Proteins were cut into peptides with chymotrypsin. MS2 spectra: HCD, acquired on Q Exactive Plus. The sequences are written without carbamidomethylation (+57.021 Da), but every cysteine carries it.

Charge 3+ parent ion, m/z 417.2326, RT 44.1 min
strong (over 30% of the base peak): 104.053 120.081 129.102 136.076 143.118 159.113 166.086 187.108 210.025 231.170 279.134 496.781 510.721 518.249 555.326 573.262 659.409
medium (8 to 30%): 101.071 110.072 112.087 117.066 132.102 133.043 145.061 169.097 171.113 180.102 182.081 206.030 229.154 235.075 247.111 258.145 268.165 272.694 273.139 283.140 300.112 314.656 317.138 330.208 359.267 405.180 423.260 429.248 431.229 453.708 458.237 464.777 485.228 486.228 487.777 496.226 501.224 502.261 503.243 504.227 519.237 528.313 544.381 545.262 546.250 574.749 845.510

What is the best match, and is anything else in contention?
1. SGIM(ox)SVN(deam)GKKVL | near certain

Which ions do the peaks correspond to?
104.053 immonium M | 117.066 a2 | 132.102 y1 | 145.061 b2 | 231.170 y2 | 258.145 b3 | 272.694 y5^2 | 330.208 y6^2 | 359.267 y3 | 405.180 b4 | 423.260 y8^2 | 429.248 int(N(deam)GKK) | 464.777 y9-CH4SO^2 | 487.777 y9-H2O^2 | 496.781 y9^2 | 544.381 y5 | 659.409 y6 | 845.510 y8

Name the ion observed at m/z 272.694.
The peak at m/z 272.694 is the ion y5^2, which here means the last 5 residues (GKKVL), charge 2+.

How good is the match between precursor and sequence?
The m/z calculates to 417.2322, so the error is +1.0 ppm.